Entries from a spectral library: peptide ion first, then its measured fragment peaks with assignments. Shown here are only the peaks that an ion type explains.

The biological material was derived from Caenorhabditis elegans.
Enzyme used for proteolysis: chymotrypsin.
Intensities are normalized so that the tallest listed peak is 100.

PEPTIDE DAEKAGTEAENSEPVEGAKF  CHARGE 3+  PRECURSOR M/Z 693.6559
159.077[22] [a2+];
166.086[8] [y1+];
169.134[24] [internal PV-CO];
187.072[21] [b2+];
197.129[19] [internal PV];
199.071[8] [internal SE-H2O];
200.140[10] [internal KA];
201.087[12] [internal AE];
217.082[7] [internal SE];
226.083[8] [internal EN-H2O];
229.119[5] [internal VE];
244.093[6] [internal EN];
258.109[6] [internal EGA];
277.156[5] [y2-NH3+];
286.139[5] [internal VEG];
294.182[32] [y2+];
316.114[9] [b3+];
326.171[17] [internal EPV];
329.183[6] [internal AEK];
359.157[9] [internal AGTE];
374.206[21] [y7++];
383.193[15] [internal PVEG];
422.241[25] [y4+];
444.209[6] [b4+];
454.231[25] [internal PVEGA];
487.253[9] [a5+];
497.237[13] [b5-H2O+];
515.248[14] [b5+];
533.272[9] [y5-H2O+];
551.284[33] [y5+];
572.268[7] [b6+];
582.326[23] [internal PVEGAK];
650.353[13] [y6+];
655.307[8] [b7-H2O+];
673.319[6] [b7+];
747.406[100] [y7+];
784.349[8] [b8-H2O+];
802.360[30] [b8+];
855.388[14] [b9-H2O+];
858.435[10] [y8-H2O+];
873.398[20] [b9+];
876.447[12] [y8+];
963.482[16] [y9+];
984.429[8] [b10-H2O+];
1002.438[24] [b10+];
1060.505[7] [y10-NH3+];
1077.523[17] [y10+];
1116.487[6] [b11+];
1185.506[6] [b12-H2O+]
Est. probability: 99%

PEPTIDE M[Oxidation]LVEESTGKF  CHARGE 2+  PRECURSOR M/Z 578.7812
120.081[15] [imm F];
166.086[13] [y1+];
186.124[39] [internal GK];
197.129[11] [b2-CH4SO+];
201.124[10] [internal VE-CO];
213.160[4] [internal LV];
229.119[9] [internal VE];
233.132[100] [a2+];
259.093[6] [internal EE];
261.127[42] [b2+];
277.155[5] [y2-NH3+];
287.172[9] [internal TGK];
294.182[16] [y2+];
296.197[15] [b3-CH4SO+];
351.204[16] [y3+];
358.162[5] [internal VEE];
360.196[34] [b3+];
374.204[5] [internal STGK];
452.252[13] [y4+];
539.284[16] [y5+];
650.314[5] [y6-H2O+];
668.328[14] [y6+];
779.359[13] [y7-H2O+];
797.370[28] [y7+];
896.439[32] [y8+];
1009.521[5] [y9+]
Est. probability: 99%

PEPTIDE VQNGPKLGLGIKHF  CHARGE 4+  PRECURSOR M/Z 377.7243
166.087[27] [y1+];
228.135[10] [b2+];
283.177[11] [internal GPK];
285.135[18] [y2-H2O+];
303.146[100] [y2+];
341.219[7] [internal LGLG];
357.720[4] [y6++];
389.573[4] [y11+++];
396.262[13] [internal GPKL];
431.242[19] [y3+];
436.267[7] [internal GIKH];
583.861[5] [y11++];
601.347[35] [y5+];
771.453[18] [y7+];
884.537[8] [y8+]
Est. probability: 99%

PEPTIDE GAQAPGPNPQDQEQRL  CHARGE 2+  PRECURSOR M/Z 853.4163
155.082[4] [internal PG];
200.103[4] [internal AQ];
212.103[6] [internal PN];
257.125[27] [b3+];
269.126[4] [internal GPN];
288.201[3] [y2+];
328.161[5] [b4+];
366.178[11] [internal PGPN];
416.262[9] [y3+];
498.250[3] [y8-H2O++];
545.307[3] [y4+];
612.804[6] [y10++];
673.365[24] [y5+];
725.359[4] [y13++];
788.391[8] [y6+];
916.450[2] [y7+];
1013.503[59] [y8+];
1127.549[5] [y9+];
1224.597[15] [y10+];
1281.623[19] [y11+];
1361.643[7] [y12-NH3+];
1378.674[100] [y12+];
1449.707[7] [y13+]
Est. probability: 99%